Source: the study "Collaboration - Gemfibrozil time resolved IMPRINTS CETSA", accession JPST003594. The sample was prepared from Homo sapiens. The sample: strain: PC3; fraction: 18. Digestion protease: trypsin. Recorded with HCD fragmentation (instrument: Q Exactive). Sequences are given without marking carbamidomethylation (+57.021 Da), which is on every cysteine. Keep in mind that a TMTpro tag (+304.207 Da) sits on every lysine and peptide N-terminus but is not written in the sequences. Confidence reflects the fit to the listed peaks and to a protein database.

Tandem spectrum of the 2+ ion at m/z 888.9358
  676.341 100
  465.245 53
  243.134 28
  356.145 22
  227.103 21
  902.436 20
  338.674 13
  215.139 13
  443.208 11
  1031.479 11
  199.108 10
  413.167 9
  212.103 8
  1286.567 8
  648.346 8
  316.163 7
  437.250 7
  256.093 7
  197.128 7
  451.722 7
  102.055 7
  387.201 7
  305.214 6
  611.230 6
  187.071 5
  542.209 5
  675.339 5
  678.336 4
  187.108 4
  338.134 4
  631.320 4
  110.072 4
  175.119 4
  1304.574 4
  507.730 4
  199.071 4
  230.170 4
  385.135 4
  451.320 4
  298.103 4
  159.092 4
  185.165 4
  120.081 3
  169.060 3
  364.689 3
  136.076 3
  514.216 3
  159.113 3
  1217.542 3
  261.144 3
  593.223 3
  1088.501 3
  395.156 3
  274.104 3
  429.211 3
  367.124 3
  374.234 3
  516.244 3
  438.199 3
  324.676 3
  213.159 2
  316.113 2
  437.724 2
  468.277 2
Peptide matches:
  CPNPEEGESVLEL 99%
Error: -0.1 ppm; Protein: Glucose 1,6-bisphosphate synthase (PGM2L1, Q6PCE3); Location: 303-315; Specificity: one end was not made by the enzyme; Residues whose order the peaks leave open: P2-N3, P4-E5, V10-L11, E12-L13
Peak identities: {"261.144": "y(2)", "465.245": "b(1)", "676.341": "b(3)", "902.436": "b(5)", "1031.479": "b(6)", "1088.501": "b(7)", "1217.542": "b(8)", "1304.574": "b(9)", "243.134": "y(2)-H2O", "1286.567": "b(9)-H2O", "437.250": "a(1)", "648.346": "a(3)", "159.113": "int. SV-CO", "169.060": "int. EG-H2O", "185.165": "int. VL-CO", "187.071": "int. EG", "187.108": "int. SV", "199.108": "int. PE-CO", "212.103": "int. PN", "213.159": "int. VL", "227.103": "int. PE", "256.093": "int. GES-H2O", "274.104": "int. GES", "298.103": "int. EEG-H2O", "316.113": "int. EEG", "338.134": "int. PEE-H2O", "356.145": "int. PEE", "413.167": "int. PEEG", "438.199": "int. PNPE", "542.209": "int. PEEGE", "102.055": "imm. E", "305.214": "tag ion"}